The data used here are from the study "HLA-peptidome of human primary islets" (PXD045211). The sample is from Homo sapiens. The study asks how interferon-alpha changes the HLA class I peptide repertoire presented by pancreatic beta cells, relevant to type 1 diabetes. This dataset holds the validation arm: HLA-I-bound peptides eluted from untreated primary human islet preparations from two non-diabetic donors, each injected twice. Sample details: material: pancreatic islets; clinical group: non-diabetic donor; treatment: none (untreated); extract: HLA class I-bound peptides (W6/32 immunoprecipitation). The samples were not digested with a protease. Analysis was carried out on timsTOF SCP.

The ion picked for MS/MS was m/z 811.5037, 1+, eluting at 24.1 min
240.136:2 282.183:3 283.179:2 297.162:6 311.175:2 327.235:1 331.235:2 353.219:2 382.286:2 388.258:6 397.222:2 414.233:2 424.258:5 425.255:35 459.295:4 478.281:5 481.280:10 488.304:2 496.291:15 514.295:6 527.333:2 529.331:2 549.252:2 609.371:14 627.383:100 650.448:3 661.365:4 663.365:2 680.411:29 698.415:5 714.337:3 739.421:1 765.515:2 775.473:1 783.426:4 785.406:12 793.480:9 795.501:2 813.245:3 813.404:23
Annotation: int. PAA = 240.14, b(3) = 282.18, int. PAAG = 297.16, y(3) = 331.24, b(4) = 353.22, y(4) = 388.26, b(5) = 424.26, int. PAAGK = 425.26, y(5) = 459.30, b(6) = 481.28, int. PAAGKA = 496.29, b(7) = 609.37, y(7) = 627.38, b(8) = 680.41
Putative peptide: AIPAAGKAL
Reliability: confident, 99%
Molecular formula: C37H66N10O10; Calculated monoisotopic mass: 810.4963 Da; Matched intensity: 69%; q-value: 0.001; From protein: Specifically androgen-regulated gene protein (SARG, Q9BW04); Protein positions: 402-410; Taxon: Homo sapiens